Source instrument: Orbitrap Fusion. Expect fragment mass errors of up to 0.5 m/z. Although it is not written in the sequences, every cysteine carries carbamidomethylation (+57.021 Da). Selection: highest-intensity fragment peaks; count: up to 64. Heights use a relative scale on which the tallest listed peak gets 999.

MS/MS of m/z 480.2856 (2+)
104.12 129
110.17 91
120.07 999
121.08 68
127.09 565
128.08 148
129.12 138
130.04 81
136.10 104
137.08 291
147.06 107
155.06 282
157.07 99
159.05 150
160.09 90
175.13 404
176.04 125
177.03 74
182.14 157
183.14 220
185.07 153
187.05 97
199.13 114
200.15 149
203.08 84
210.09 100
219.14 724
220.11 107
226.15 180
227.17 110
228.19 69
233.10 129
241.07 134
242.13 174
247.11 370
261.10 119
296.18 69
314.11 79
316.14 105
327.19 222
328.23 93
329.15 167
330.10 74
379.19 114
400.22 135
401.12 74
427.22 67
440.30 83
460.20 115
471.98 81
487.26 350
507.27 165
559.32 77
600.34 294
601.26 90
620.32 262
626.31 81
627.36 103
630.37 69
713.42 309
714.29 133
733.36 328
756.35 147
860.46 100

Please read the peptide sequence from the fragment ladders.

A precursor at m/z 480.2856 with charge 2+ means a neutral mass of 958.557 Da.

The y series goes from the C-terminus, and its starting value is water plus a proton (19.018):
y(n) 155.06: +136.04 = an open gap
y(n) 242.13: +87.07 = S
y(n) 329.15: +87.02 = S
y(n) 400.22: +71.07 = A
y(n) 487.26: +87.04 = S
y(n) 600.34: +113.08 = L/I
y(n) 713.42: +113.08 = L/I
y(n) 860.46: +147.04 = F
Last y -> MH+ (whole peptide): 99.10 = V

Together the steps give VFLLSASS[136.04 Da], with each open stretch written as its mass. Mass does not tell L from I, so L stands for either.

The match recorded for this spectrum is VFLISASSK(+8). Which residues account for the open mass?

136.04 Da is K(+8), whose residues add up to 136.109.
Peptide mass: 958.558 Da (calculated).

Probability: 0.99
Matched peaks: imm. F = 120.07; y_1-H2O = 137.08; y_1 = 155.06; a_2 = 219.14; y_2 = 242.13; b_2 = 247.11; y_3 = 329.15; y_4 = 400.22; y_5 = 487.26; y_6 = 600.34; y_6 isotope = 601.26; y_7 = 713.42; y_7 isotope = 714.29; y_8 = 860.46